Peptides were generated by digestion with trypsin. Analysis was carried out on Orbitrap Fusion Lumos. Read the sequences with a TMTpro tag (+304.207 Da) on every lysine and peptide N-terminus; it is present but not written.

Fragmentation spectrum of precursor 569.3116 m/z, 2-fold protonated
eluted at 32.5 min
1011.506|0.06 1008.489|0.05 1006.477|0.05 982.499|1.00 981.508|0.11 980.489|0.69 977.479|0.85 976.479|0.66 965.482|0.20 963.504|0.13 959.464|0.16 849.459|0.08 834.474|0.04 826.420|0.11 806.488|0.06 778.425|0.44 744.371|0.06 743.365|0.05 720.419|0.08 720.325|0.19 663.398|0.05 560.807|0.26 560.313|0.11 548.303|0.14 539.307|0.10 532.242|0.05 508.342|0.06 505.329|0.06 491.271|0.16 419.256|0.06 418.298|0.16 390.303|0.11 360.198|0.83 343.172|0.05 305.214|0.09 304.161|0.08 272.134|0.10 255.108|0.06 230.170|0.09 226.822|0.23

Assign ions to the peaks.
| m/z | ion |
|---|---|
| 360.198 | y3 +ANR |
| 532.242 | y5 +GD |
| 720.325 | y7 +ST |
| 418.298 | b1 +I |
| 505.329 | b2 +S |
| 663.398 | b4 +TG |
| 778.425 | b5 +D |
| 849.459 | b6 +A |
| 963.504 | b7 +N |
| 272.134 | y2-NH3 |
| 343.172 | y3-NH3 |
| 390.303 | a1 |
| 305.214 | cleaved tag |

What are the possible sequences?
  ISTGDANR 99%